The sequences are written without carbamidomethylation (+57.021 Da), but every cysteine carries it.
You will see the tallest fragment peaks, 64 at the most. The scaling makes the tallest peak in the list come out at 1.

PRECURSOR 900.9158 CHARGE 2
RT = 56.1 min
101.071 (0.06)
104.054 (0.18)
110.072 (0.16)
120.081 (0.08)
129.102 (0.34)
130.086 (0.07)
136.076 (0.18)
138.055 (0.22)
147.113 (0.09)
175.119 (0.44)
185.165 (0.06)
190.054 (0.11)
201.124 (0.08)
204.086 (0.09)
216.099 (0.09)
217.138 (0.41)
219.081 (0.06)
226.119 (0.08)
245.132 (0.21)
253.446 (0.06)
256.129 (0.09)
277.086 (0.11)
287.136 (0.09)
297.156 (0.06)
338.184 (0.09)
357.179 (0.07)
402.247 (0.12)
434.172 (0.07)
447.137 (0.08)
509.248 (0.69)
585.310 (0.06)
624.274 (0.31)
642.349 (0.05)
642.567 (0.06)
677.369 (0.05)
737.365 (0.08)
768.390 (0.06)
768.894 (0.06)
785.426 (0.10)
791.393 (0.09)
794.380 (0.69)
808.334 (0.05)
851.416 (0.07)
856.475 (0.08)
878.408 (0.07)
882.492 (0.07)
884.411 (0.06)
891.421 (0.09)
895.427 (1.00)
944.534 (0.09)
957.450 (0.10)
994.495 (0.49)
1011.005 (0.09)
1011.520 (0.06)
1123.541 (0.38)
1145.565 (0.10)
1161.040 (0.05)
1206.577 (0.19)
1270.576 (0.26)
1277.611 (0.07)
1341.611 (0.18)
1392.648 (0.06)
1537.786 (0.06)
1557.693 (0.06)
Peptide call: MLTNAM(ox)EVTGLDGNYR
Est. probability: 99%
Molecular formula: C74H121N21O27S2; Precursor error: -0.7 ppm; Bond coverage: 12 of 15; Protein match: Serine/threonine-protein kinase mTOR (MTOR, P42345); Precursor neutral mass: 1799.817 Da; Order not fixed by the main ion series: M1-L2, T3-N4, G13-N14
Fragment ions:
101.071 (0.06) <?>
104.054 (0.18) <imm(M)>
110.072 (0.16) <?>
120.081 (0.08) <?>
129.102 (0.34) <?>
130.086 (0.07) <?>
136.076 (0.18) <imm(Y)>
138.055 (0.22) <?>
147.113 (0.09) <?>
175.119 (0.44) <y1>
185.165 (0.06) <?>
190.054 (0.11) <?>
201.124 (0.08) <int. VT>
204.086 (0.09) <?>
216.099 (0.09) <int. TN>
217.138 (0.41) <a2>
219.081 (0.06) <int. AM(ox)>
226.119 (0.08) <?>
245.132 (0.21) <b2>
253.446 (0.06) <?>
256.129 (0.09) <?>
277.086 (0.11) <int. M(ox)E>
287.136 (0.09) <int. TNA>
297.156 (0.06) <?>
338.184 (0.09) <y2>
357.179 (0.07) <?>
402.247 (0.12) <?>
434.172 (0.07) <int. TNAM(ox)>
447.137 (0.08) <?>
509.248 (0.69) <y4>
585.310 (0.06) <?>
624.274 (0.31) <y5>
642.349 (0.05) <?>
642.567 (0.06) <?>
677.369 (0.05) <?>
737.365 (0.08) <y6>
768.390 (0.06) <?>
768.894 (0.06) <?>
785.426 (0.10) <?>
791.393 (0.09) <?>
794.380 (0.69) <y7>
808.334 (0.05) <?>
851.416 (0.07) <?>
856.475 (0.08) <?>
878.408 (0.07) <y8-NH3>
882.492 (0.07) <?>
884.411 (0.06) <?>
891.421 (0.09) <?>
895.427 (1.00) <y8>
944.534 (0.09) <?>
957.450 (0.10) <?>
994.495 (0.49) <y9>
1011.005 (0.09) <?>
1011.520 (0.06) <?>
1123.541 (0.38) <y10>
1145.565 (0.10) <?>
1161.040 (0.05) <?>
1206.577 (0.19) <y11-CH4SO>
1270.576 (0.26) <y11>
1277.611 (0.07) <y12-CH4SO>
1341.611 (0.18) <y12>
1392.648 (0.06) <?>
1537.786 (0.06) <?>
1557.693 (0.06) <?>

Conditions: The sample material stems from Homo sapiens. Experimental condition: material: bladder tissue; method: LC-MS/MS, Q Exactive HF. Proteins were proteolysed with trypsin. For these spectra the fragmentation method was HCD.